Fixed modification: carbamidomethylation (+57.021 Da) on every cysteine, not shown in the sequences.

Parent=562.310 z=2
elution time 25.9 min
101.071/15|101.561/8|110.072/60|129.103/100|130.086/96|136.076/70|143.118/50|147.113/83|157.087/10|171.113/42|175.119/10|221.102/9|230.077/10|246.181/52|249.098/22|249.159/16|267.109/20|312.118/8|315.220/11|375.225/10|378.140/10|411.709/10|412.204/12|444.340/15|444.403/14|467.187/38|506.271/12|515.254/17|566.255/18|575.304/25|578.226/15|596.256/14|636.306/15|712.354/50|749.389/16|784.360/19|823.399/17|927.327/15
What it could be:
* LGLQHEAEVK: 0.99
Calculated monoisotopic mass: 1122.6033 Da; Intensity explained: 70%; Source protein: Motility protein A (motA, Q56331); Residues: 206-215; Neutral mass: 1122.605 Da
Identified fragments: 101.071 (immonium Q), 110.072 (immonium H), 129.103 (y(1)-H2O), 130.086 (y(1)-NH3), 143.118 (a(2)), 147.113 (y(1)), 171.113 (b(2)), 246.181 (y(2)), 249.098 (internal HE-H2O), 267.109 (internal HE), 375.225 (y(3)), 411.709 (y(7)-H2O++), 412.204 (y(7)-NH3++), 467.187 (internal HEAE), 575.304 (y(5)), 712.354 (y(6)), 749.389 (b(7)), 823.399 (y(7)-NH3)

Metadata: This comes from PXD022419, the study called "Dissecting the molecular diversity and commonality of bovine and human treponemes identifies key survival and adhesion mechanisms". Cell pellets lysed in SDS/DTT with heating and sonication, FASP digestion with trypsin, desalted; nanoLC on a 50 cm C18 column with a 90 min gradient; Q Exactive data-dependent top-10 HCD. Sample conditions: material: cell pellet. For digestion, trypsin was used. Run on Q Exactive.